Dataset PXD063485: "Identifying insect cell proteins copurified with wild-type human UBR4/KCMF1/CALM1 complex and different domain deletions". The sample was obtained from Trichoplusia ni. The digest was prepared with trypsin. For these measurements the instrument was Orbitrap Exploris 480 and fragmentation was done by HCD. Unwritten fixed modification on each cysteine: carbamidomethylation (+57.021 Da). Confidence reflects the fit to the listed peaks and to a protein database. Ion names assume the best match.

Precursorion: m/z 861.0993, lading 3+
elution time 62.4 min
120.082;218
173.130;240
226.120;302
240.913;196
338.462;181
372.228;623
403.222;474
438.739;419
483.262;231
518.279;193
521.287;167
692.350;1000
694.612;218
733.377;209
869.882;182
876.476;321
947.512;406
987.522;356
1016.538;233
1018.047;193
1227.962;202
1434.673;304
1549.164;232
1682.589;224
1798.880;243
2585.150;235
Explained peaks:
- internal PQ, 226.12
- y3, 372.23
- b9++, 403.22
- b10++, 438.74
- y4-H2O, 483.26
- b6, 521.29
- b8, 692.35
- b10, 876.48
- b11, 947.51
- y8, 987.52
- b12-H2O, 1016.54
- y13, 1434.67
Ranking:
#1 HGAAALGNLAASLGDSGMMLLEEPQK | 90%
Modifications: none
Molecular formula: C109H181N31O37S2
Calculated monoisotopic mass: 2580.2676 Da
Error: +3.3 ppm
Matched intensity: 62%
Backbone bonds with an ion: 8 of 25
Protein's organism: Trichoplusia ni
Precursor neutral mass: 2580.276 Da